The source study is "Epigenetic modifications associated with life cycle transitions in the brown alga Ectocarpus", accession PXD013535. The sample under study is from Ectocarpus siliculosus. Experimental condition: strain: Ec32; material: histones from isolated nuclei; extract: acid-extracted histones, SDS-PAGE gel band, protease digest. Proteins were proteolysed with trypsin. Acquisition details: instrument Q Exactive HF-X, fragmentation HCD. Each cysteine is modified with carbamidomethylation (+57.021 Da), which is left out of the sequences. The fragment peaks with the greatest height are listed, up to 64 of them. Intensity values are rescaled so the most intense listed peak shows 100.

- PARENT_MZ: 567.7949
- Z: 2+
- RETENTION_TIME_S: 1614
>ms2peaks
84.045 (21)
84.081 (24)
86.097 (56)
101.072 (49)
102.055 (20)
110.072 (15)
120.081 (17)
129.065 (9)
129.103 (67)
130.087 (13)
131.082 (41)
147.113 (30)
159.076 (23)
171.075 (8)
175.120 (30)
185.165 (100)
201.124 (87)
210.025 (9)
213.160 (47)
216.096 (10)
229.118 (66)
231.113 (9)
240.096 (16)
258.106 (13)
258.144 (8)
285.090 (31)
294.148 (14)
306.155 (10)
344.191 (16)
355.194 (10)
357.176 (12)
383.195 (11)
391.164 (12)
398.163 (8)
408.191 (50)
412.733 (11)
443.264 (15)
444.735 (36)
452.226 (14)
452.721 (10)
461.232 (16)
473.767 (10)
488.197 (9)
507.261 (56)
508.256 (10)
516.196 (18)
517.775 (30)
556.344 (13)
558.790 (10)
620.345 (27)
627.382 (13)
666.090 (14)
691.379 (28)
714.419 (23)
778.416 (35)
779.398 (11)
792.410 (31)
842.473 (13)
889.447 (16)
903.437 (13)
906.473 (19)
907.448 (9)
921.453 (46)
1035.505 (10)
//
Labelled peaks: 84.045 (Imm-E-H2O), 84.081 (Imm-K-NH3), 86.097 (Imm-L/I), 101.072 (Imm-Q), 102.055 (Imm-E), 129.103 (y1-H2O), 130.087 (y1-NH3), 147.113 (y1), 201.124 (a2), 229.118 (b2), 294.148 (y2), 344.191 (y3-CH4SO), 357.176 (b3), 391.164 (y3-NH3), 408.191 (y3), 443.264 (y4-CH4SO), 444.735 (y8-H2O++), 507.261 (y4), 556.344 (y5-CH4SO), 558.790 (prec-H2O++), 620.345 (y5), 627.382 (y6-CH4SO), 691.379 (y6), 714.419 (y7-CH4SO), 778.416 (y7), 842.473 (y8-CH4SO), 889.447 (y8-NH3), 906.473 (y8), 1035.505 (y9)
Match: VEQSAIVNM(ox)K
Estimated confidence: 99%
Other contenders: none
Mods: oxidation on M9
Formula: C47H83N13O17S
Theoretical neutral mass: 1133.5751 Da
Precursor mass error: +0.2 ppm
Matched intensity: 56%
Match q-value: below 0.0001
Protein match: ATP synthase subunit b, chloroplastic (atpF, D1J795)
Species: Ectocarpus siliculosus